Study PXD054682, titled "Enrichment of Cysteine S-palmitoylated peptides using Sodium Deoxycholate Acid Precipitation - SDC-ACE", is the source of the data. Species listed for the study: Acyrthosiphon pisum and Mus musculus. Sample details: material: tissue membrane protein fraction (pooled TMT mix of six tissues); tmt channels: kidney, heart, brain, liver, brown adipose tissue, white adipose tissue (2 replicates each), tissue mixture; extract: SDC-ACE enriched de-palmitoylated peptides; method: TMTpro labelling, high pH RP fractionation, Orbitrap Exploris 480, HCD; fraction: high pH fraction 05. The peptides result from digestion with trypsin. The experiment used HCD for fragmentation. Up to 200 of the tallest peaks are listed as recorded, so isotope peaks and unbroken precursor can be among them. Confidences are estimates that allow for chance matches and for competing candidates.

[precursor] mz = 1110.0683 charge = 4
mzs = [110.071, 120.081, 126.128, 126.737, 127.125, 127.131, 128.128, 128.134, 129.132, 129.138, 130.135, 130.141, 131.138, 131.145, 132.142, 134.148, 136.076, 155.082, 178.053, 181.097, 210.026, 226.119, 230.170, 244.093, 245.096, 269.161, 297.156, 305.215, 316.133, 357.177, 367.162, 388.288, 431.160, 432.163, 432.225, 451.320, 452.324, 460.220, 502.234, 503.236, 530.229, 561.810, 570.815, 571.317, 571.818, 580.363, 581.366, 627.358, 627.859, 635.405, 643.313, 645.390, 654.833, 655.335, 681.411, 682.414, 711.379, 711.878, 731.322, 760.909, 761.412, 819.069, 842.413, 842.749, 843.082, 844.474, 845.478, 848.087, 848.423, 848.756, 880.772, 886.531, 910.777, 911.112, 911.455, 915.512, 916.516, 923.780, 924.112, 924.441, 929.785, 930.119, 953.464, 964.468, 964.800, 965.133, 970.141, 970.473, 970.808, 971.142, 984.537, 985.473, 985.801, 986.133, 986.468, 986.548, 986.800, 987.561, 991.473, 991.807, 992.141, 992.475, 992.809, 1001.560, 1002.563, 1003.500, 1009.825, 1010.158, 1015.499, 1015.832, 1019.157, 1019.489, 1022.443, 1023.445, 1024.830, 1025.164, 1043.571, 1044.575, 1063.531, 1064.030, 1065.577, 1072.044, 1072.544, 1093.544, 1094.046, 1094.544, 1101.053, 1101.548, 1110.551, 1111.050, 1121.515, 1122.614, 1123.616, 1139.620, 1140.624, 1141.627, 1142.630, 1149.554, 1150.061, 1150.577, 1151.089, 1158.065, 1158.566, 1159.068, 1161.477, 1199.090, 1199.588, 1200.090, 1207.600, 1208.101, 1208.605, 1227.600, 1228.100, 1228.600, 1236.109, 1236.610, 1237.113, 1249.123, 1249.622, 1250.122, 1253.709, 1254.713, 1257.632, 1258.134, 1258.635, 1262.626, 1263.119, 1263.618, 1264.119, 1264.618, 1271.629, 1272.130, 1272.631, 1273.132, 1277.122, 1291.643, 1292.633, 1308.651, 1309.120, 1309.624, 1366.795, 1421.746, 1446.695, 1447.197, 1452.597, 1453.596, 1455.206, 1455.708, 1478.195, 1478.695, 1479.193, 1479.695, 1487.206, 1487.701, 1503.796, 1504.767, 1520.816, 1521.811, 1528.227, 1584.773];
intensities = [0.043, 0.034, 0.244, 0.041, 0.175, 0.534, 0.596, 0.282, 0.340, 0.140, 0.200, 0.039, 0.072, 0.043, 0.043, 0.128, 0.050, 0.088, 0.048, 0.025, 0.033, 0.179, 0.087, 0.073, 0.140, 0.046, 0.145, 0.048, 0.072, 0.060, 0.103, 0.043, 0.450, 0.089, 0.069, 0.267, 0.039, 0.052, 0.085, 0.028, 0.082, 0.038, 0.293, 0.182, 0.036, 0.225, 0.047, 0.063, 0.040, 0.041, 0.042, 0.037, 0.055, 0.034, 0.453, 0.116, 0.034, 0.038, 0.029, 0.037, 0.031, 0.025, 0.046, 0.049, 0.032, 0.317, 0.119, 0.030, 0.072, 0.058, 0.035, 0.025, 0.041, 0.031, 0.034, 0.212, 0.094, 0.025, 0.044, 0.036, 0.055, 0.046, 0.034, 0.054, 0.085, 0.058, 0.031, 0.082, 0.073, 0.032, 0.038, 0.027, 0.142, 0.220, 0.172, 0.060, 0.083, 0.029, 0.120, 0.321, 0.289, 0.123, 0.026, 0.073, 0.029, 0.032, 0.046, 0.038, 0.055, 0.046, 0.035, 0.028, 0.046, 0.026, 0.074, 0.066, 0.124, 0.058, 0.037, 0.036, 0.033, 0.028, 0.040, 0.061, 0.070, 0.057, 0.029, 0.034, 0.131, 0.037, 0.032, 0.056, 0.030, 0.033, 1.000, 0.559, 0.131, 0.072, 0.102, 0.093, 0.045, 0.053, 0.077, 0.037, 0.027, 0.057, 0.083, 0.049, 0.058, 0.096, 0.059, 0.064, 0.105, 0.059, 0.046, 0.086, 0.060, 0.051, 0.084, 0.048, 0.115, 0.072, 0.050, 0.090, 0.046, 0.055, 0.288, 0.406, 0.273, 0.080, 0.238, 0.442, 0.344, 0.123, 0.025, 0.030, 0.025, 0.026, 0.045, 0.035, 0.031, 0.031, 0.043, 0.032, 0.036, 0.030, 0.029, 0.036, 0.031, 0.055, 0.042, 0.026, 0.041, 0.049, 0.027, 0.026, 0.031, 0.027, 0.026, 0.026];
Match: QDLPK(tmtpro)DC(cam)FIVYQGHHGDVGAPM(ox)ADVILPGAAYTEK(tmtpro)
Est. probability: 90%
Alternatives: QDLPK(tmtpro)DC(cam)FIVYQGHHGDVGAP(ox)MADVILPGAAYTEK(tmtpro), 10%
Positional isomers that this scan does not fully resolve.
Formula: C186[13C]14H308N46[15N]4O59S2
Calculated monoisotopic mass: 4436.2430 Da
Precursor mass error: +0.2 ppm
Bonds covered: 23 of 34
From protein: NADH-ubiquinone oxidoreductase 75 kDa subunit, mitochondrial (Ndufs1, Q91VD9)
Protein positions: 558-592
Measured neutral mass: 4436.244 Da
Matched peaks, assuming the first: 451.32 y1+, 580.36 y2+, 681.41 y3+, 844.47 y4+, 915.51 y5+, 986.55 y6+, 1043.57 y7+, 1140.62 y8+, 570.82 y8++, 1253.71 y9+, 627.36 y9++, 1366.80 y10+, 244.09 b2+, 357.18 b3+, 886.53 b5+, 1001.56 b6+, 1308.65 b8+, 654.83 b8++, 1421.75 b9+, 711.38 b9++, 1520.82 b10+, 760.91 b10++, 1072.04 b15++, 1158.07 b17++, 1207.60 b18++, 1236.11 b19++, 1271.63 b20++, 848.09 b20+++, 991.47 b24+++, 1122.61 y8-H2O+, 561.81 y8-H2O++, 984.54 b6-NH3+, 1291.64 b8-NH3+, 1503.80 b10-NH3+, 1063.53 b15-NH3++, 1149.55 b17-NH3++, 1199.09 b18-NH3++, 1227.60 b19-NH3++, 1262.63 b20-H2O++, 1263.12 b20-NH3++, 1478.20 b24-NH3++, 155.08 internal PG, 226.12 internal GAP, 245.10 internal PM(ox), 297.16 internal PGAA, 316.13 internal APM(ox), 431.16 internal PM(ox)AD, 460.22 internal PGAAY, 530.23 internal PM(ox)ADV, 643.31 internal PM(ox)ADVI, 645.39 internal PK(tmtpro)D, 1065.58 internal PK(tmtpro)DC(cam)FI, 110.07 immonium H, 120.08 immonium F, 136.08 immonium Y, 305.22 cleaved tag, 126.13 tag reporter, 127.13 tag reporter, 127.13 tag reporter, 128.13 tag reporter, 128.13 tag reporter, 129.13 tag reporter, 129.14 tag reporter, 130.14 tag reporter, 130.14 tag reporter, 131.14 tag reporter, 131.15 tag reporter, 132.14 tag reporter, 134.15 tag reporter, 432.16 internal PM(ox)AD isotope, 452.32 y1+ isotope, 571.32 y8++ isotope, 571.82 y8++ 2nd isotope, 581.37 y2+ isotope, 627.86 y9++ isotope, 655.34 b8++ isotope, 682.41 y3+ isotope, 711.88 b9++ isotope, 761.41 b10++ isotope, 845.48 y4+ isotope, 848.42 b20+++ isotope, 848.76 b20+++ 2nd isotope, 916.52 y5+ isotope, 991.81 b24+++ isotope, 992.14 b24+++ 2nd isotope, 992.48 b24+++ 3rd isotope, 1002.56 b6+ isotope, 1044.58 y7+ isotope, 1064.03 b15-NH3++ isotope, 1072.54 b15++ isotope, 1123.62 y8-H2O+ isotope, 1141.63 y8+ isotope, 1142.63 y8+ 2nd isotope, 1150.06 b17-NH3++ isotope, 1158.57 b17++ isotope, 1159.07 b17++ 2nd isotope, 1199.59 b18-NH3++ isotope, 1200.09 b18-NH3++ 2nd isotope, 1208.10 b18++ isotope, 1208.61 b18++ 2nd isotope, 1228.10 b19-NH3++ isotope, 1228.60 b19-NH3++ 2nd isotope, 1236.61 b19++ isotope, 1237.11 b19++ 2nd isotope, 1254.71 y9+ isotope, 1263.62 b20-NH3++ isotope, 1264.12 b20-NH3++ 2nd isotope, 1264.62 b20-NH3++ 3rd isotope, 1272.13 b20++ isotope, 1272.63 b20++ 2nd isotope, 1273.13 b20++ 3rd isotope, 1478.70 b24-NH3++ isotope, 1479.19 b24-NH3++ 2nd isotope, 1479.70 b24-NH3++ 3rd isotope, 1521.81 b10+ isotope